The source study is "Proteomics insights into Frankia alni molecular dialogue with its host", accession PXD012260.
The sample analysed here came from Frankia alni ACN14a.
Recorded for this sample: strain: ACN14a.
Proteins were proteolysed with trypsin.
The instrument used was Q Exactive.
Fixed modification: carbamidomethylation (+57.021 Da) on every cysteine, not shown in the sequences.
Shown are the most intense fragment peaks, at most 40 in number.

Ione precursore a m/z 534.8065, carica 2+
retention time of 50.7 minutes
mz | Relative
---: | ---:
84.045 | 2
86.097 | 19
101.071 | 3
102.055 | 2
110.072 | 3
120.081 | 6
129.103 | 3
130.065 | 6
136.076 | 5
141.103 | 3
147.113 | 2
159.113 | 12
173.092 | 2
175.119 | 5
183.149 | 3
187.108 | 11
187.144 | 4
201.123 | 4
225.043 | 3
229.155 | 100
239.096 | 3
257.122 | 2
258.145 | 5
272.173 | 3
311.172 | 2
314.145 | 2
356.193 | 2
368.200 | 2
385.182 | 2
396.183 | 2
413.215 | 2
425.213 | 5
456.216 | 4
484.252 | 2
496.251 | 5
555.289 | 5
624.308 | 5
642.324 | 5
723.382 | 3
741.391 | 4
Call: SVAAGGAQVVPL
Estimated probability: 90%
PTMs: none
Formula: C47H81N13O15
Calculated mass: 1067.5975 Da
Explained intensity: 70%
Bond coverage: 5 of 11
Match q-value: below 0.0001
Neutral mass: 1067.598 Da
Order not shown by the fragments: S1-V2, A4-Q8, P11-L12
Interpreted peaks: y2 (229.155) | b2 (187.108) | b3 (258.145) | b8 (642.324) | b9 (741.391) | b4-H2O (311.172) | b6-H2O (425.213) | b7-H2O (496.251) | b8-H2O (624.308) | b9-H2O (723.382) | a2 (159.113) | internal GGAQ (314.145) | internal GAQV (356.193) | Imm-Q-NH3 (84.045) | Imm-L/I (86.097) | Imm-Q (101.071)